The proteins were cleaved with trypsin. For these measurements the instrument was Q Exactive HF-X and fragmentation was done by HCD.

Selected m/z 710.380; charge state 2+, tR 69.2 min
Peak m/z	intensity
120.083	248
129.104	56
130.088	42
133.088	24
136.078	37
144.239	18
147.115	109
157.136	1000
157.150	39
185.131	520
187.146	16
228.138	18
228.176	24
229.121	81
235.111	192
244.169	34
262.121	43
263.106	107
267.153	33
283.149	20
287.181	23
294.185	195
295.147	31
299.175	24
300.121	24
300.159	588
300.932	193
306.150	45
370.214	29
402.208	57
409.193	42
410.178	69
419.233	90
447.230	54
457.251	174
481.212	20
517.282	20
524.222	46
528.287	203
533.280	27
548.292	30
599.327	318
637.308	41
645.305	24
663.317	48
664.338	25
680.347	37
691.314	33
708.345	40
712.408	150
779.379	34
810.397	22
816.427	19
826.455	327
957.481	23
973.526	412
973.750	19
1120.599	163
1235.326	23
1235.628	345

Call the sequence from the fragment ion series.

Converting the precursor at m/z 710.380 (2+) to neutral mass gives 1418.745 Da.

Starting from water plus a proton (19.018), the y series reads from the C-terminus:
y1 147.115: +128.097 = K
y2 294.185: +147.070 = F
y3 457.251: +163.066 = Y
y4 528.287: +71.036 = A
y5 599.327: +71.040 = A
y6 712.408: +113.081 = L/I
y7 826.455: +114.047 = N
y8 973.526: +147.071 = F
y9 1120.599: +147.073 = F
y10 1235.628: +115.029 = D
Subtract the last y ion from the whole peptide (MH+): 184.12 = a gap that may be A + L/I (this step gives no order)

b ions in order from the N-terminus, measured from a proton (1.007):
b2 185.131: +184.124 = a gap that may be A + L/I (this step gives no order)
b3 300.159: +115.028 = D
b4 447.230: +147.071 = F
b6 708.345: +261.115 = a gap that may be F + N (this step gives no order)

These steps get as far as (184.124 Da)DFFNLAAYFK, leaving the gaps open. L is written for L/I.

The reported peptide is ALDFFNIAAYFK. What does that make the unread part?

Gap 184.124 -> AL (184.121)
The peptide's calculated mass is 1418.723 Da.

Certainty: confident, 99%
Peak assignments: 120.083 = F immonium; 129.104 = y1-H2O+; 130.088 = y1-NH3+; 136.078 = Y immonium; 147.115 = y1+; 157.136 = a2+; 185.131 = b2+; 228.138 = internal-NI; 229.121 = internal-LD; 235.111 = internal-AY; 262.121 = internal-FN; 263.106 = internal-DF; 267.153 = internal-FF-CO; 294.185 = y2+; 295.147 = internal-FF; 299.175 = internal-NIA; 300.159 = b3+; 306.150 = internal-AAY; 370.214 = internal-NIAA; 409.193 = internal-FFN; 410.178 = internal-DFF; 419.233 = a4+; 447.230 = b4+; 457.251 = y3+; 524.222 = internal-DFFN; 528.287 = y4+; 599.327 = y5+; 680.347 = a6+; 691.314 = b6-NH3+; 708.345 = b6+; 712.408 = y6+; 826.455 = y7+; 973.526 = y8+; 1120.599 = y9+; 1235.628 = y10+